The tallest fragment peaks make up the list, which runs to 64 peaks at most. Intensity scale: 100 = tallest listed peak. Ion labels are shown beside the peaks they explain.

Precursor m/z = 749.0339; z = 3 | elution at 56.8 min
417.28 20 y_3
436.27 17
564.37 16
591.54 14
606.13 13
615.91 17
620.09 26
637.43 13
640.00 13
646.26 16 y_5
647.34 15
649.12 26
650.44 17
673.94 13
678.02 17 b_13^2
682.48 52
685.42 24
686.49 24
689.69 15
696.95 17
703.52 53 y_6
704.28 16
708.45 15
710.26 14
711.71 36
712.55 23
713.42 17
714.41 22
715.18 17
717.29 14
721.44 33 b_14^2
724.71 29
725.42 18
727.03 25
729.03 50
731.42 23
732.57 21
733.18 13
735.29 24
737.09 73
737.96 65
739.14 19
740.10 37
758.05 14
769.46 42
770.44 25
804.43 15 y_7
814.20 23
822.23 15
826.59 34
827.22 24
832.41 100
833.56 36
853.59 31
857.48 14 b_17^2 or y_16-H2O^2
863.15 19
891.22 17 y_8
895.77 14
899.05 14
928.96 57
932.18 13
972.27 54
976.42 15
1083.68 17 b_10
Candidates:
- AAELEAQEQLAEASTGNDLER (prob. 90%)
Elemental formula: C91H149N27O39
Mass error: +13.0 ppm
Backbone bonds with an ion: 6 of 20
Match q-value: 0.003
Stretches of unproven order: A1-L10, A11-A13, N17-D18, L19-R21

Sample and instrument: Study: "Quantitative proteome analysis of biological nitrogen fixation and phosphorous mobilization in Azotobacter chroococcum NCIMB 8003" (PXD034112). Enzyme: trypsin. The fragmentation method was CID, and the measurements were made on Orbitrap Fusion. Fragments were measured at unit resolution, so match them within 0.5 m/z.